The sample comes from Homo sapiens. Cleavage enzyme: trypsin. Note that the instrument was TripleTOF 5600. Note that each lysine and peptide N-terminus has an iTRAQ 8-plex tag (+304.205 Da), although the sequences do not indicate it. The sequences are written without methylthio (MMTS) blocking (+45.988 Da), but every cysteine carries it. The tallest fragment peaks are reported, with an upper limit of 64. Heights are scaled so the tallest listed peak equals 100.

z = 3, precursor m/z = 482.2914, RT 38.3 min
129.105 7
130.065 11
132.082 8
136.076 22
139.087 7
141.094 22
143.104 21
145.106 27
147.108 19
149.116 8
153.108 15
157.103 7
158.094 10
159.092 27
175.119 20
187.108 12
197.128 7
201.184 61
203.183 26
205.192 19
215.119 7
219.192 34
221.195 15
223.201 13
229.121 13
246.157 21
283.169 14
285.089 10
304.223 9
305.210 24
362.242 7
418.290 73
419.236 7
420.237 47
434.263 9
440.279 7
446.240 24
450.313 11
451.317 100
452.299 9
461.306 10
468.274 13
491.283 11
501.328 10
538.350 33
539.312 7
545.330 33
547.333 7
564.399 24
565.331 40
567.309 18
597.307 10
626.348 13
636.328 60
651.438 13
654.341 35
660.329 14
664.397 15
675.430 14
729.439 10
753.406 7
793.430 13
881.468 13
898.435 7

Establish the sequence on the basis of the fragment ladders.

Precursor: m/z 482.2914; charge: 3+; neutral mass: 1443.852 Da.

We read the b series from the N-terminus, starting from a proton (1.007):
b1 420.237: +419.230 = D with the terminal +304.21
b2 567.309: +147.072 = F
b3 654.341: +87.032 = S
b4 753.406: +99.065 = V
b5 881.468: +128.062 = Q
From the last b ion to the whole peptide (MH+, less water): 545.38 = a gap consistent with K(+304.21) + L/I

These singly charged ions give only part of the sequence: DFSVQ[545.38 Da].

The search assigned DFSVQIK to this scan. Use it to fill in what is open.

545.38: IK[iTRAQ8plex], 545.384 by calculation
Peptide mass: 1443.855 Da (calculated).

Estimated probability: 98%
Peaks accounted for: 305.21 = whole tag; 420.24 = b1; 451.32 = y1; 539.31 = a2; 564.40 = y2; 567.31 = b2; 626.35 = a3; 636.33 = b3-H2O; 654.34 = b3; 675.43 = y3-NH3; 753.41 = b4; 881.47 = b5